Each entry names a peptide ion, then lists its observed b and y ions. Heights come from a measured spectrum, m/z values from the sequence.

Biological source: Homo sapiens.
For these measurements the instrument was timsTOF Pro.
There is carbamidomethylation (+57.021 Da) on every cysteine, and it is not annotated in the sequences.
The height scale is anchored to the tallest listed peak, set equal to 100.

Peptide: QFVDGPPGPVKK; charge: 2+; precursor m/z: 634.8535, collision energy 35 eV
- 275.208=69 <y2>
- 276.134=47 <b2>
- 471.329=30 <y4>
- 528.350=60 <y5>
- 625.403=24 <y6>
- 722.456=100 <y7>
- 779.477=66 <y8>
- 894.504=21 <y9>
- 993.573=40 <y10>
- 1140.641=47 <y11>

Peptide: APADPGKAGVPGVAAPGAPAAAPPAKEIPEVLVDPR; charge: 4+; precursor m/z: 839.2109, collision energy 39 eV
- 272.172=49 <y2>
- 355.161=47 <b4>
- 462.761=75 <y8^2+>
- 509.769=77 <b12^2+>
- 559.304=61 <b13^2+>
- 594.822=100 <b14^2+>
- 599.351=42 <y5>
- 708.367=28 <b8>
- 742.896=84 <b18^2+>
- 780.443=17 <y14^2+>
- 851.480=51 <y16^2+>
- 864.457=32 <b10>
- 924.515=33 <y8>
- 935.525=66 <y18^2+>
- 971.044=68 <y19^2+>
- 999.555=59 <y20^2+>
- 1018.532=30 <b12>
- 1048.081=53 <y21^2+>
- 1083.599=75 <y22^2+>
- 1117.600=39 <b13>
- 1259.674=25 <b15>

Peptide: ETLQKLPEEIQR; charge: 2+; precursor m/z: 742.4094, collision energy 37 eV
- 344.182=56 <b3>
- 416.262=56 <y3>
- 472.240=56 <b4>
- 545.304=22 <y4>
- 600.335=55 <b5>
- 713.419=46 <b6>
- 771.400=100 <y6>
- 810.472=26 <b7>
- 884.484=23 <y7>
- 939.515=67 <b8>
- 1012.579=50 <y8>
- 1068.557=35 <b9>

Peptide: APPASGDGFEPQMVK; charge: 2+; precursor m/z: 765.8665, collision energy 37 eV
- 424.219=53 <b5>
- 602.333=100 <y5>
- 653.289=48 <b8>
- 731.376=94 <y6>
- 800.357=86 <b9>
- 878.444=37 <y7>
- 929.400=40 <b10>
- 935.466=37 <y8>
- 1050.492=17 <y9>
- 1107.514=78 <y10>
- 1154.511=61 <b12>
- 1194.546=8 <y11>

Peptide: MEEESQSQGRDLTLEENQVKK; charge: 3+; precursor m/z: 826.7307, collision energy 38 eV
- 261.090=59 <b2>
- 390.133=18 <b3>
- 437.735=100 <y7^2+>
- 494.277=94 <y8^2+>
- 544.801=71 <y9^2+>
- 616.378=36 <y5>
- 639.257=36 <b11^2+>
- 695.799=48 <b12^2+>
- 745.420=42 <y6>
- 765.418=76 <y13^2+>
- 829.447=45 <y14^2+>
- 872.963=74 <y15^2+>
- 874.463=29 <y7>
- 931.907=8 <b16^2+>
- 936.992=59 <y16^2+>
- 949.357=28 <b8>
- 980.508=72 <y17^2+>
- 987.547=43 <y8>
- 1045.030=67 <y18^2+>
- 1109.551=53 <y19^2+>
- 1166.540=59 <b20^2+>
- 1174.072=21 <y20^2+>

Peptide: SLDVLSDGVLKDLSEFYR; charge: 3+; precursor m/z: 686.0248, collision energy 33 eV
- 316.150=40 <b3>
- 415.219=36 <b4>
- 528.303=28 <b5>
- 529.269=38 <y8^2+>
- 614.293=16 <y4>
- 615.335=26 <b6>
- 663.856=24 <y11^2+>
- 701.325=42 <y5>
- 721.370=27 <y12^2+>
- 721.891=40 <b14^2+>
- 730.362=23 <b7>
- 764.886=50 <y13^2+>
- 814.409=16 <y6>
- 821.428=31 <y14^2+>
- 870.962=41 <y15^2+>
- 886.452=14 <b9>
- 928.475=100 <y16^2+>
- 929.436=20 <y7>
- 1057.531=26 <y8>
- 1170.615=26 <y9>
- 1326.705=22 <y11>

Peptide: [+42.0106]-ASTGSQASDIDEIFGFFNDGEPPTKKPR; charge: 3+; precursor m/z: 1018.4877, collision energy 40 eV
- 359.156=100 <b4>
- 505.293=7 <y9^2+>
- 562.807=87 <y10^2+>
- 574.247=25 <b6>
- 645.284=58 <b7>
- 823.515=59 <y7>
- 990.005=73 <y17^2+>
- 1047.518=63 <y18^2+>
- 1161.574=90 <y20^2+>
- 1205.090=18 <y21^2+>
- 1240.608=16 <y22^2+>
- 1304.638=57 <y23^2+>
- 1348.154=51 <y24^2+>
- 1376.664=48 <y25^2+>

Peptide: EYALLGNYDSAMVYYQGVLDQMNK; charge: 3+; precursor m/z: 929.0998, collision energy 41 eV
- 364.150=72 <b3>
- 374.687=8 <y6^2+>
- 392.196=82 <y3>
- 477.234=79 <b4>
- 520.255=39 <y4>
- 590.318=50 <b5>
- 635.282=50 <y5>
- 647.340=44 <b6>
- 679.824=38 <y11^2+>
- 748.366=62 <y6>
- 761.383=47 <b7>
- 794.879=32 <y13^2+>
- 847.434=43 <y7>
- 904.456=100 <y8>
- 924.446=32 <b8>
- 1032.514=48 <y9>
- 1126.505=42 <b10>
- 1195.578=54 <y10>
- 1197.542=17 <b11>
- 1211.574=20 <y21^2+>
- 1328.583=31 <b12>
- 1328.625=71 <y23^2+>

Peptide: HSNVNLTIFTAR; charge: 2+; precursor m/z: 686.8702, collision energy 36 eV
- 339.141=78 <b3>
- 347.204=95 <y3>
- 438.210=93 <b4>
- 494.272=49 <y4>
- 552.253=65 <b5>
- 935.531=57 <y8>
- 1034.599=50 <y9>
- 1148.642=100 <y10>
- 1235.674=54 <y11>

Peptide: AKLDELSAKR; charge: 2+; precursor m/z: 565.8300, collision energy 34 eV
- 313.223=50 <b3>
- 428.250=10 <b4>
- 461.283=48 <y4>
- 574.367=57 <y5>
- 703.410=94 <y6>
- 818.437=100 <y7>
- 931.521=80 <y8>
- 1059.616=22 <y9>

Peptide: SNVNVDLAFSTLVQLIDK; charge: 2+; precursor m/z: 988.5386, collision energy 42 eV
- 375.224=61 <y3>
- 415.194=74 <b4>
- 514.262=67 <b5>
- 616.366=29 <y5>
- 629.289=42 <b6>
- 715.435=43 <y6>
- 742.373=6 <b7>
- 813.410=25 <b8>
- 828.519=36 <y7>
- 929.567=100 <y8>
- 1016.599=38 <y9>
- 1047.510=22 <b10>
- 1148.558=31 <b11>
- 1163.667=60 <y10>
- 1234.704=33 <y11>
- 1347.788=34 <y12>
- 1462.815=31 <y13>

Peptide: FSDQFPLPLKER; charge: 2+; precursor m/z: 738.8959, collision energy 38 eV
- 478.193=72 <b4>
- 625.262=60 <b5>
- 642.393=88 <y5>
- 852.530=51 <y7>
- 999.599=43 <y8>
- 1045.535=100 <b9>
- 1302.673=42 <b11>